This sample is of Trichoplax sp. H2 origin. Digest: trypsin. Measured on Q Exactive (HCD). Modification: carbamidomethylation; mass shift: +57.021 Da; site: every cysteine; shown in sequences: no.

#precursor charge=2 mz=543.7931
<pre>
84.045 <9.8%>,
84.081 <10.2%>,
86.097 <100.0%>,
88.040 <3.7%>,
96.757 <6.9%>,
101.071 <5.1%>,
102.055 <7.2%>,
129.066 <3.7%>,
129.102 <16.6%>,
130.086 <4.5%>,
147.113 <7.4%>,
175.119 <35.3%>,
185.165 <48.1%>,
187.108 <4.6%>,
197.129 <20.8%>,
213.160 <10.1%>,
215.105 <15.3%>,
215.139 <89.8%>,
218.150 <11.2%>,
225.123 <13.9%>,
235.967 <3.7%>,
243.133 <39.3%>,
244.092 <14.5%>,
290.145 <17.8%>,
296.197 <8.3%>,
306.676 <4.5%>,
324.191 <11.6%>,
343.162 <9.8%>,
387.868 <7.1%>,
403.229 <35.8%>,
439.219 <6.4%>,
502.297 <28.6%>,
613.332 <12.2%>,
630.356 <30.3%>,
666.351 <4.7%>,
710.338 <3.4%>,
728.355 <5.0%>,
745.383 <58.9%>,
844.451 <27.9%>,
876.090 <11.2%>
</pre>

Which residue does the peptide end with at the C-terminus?
Residue: arginine (R).

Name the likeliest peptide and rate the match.
1. ELVDQVLDR (prob. 99%)

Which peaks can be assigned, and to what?
86.10 [immonium L/I], 215.14 [a2], 745.38 [y6], 185.17 [LV-CO internal], 243.13 [b2], 403.23 [y3], 175.12 [y1], 630.36 [y5], 502.30 [y4], 844.45 [y7], 290.15 [y2], 244.09 [DQ internal], 225.12 [b2-H2O], 613.33 [y5-NH3], 324.19 [b3-H2O], 213.16 [LV internal], 84.05 [immonium E-H2O], 343.16 [VDQ internal], 102.06 [a1], 439.22 [b4-H2O], 101.07 [immonium Q], 728.36 [y6-NH3], 306.68 [y5-H2O²⁺], 88.04 [immonium D]

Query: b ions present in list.
b2.

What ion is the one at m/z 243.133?
The peak at m/z 243.133 belongs to b2, i.e. the first 2 residues (EL), charge 1+.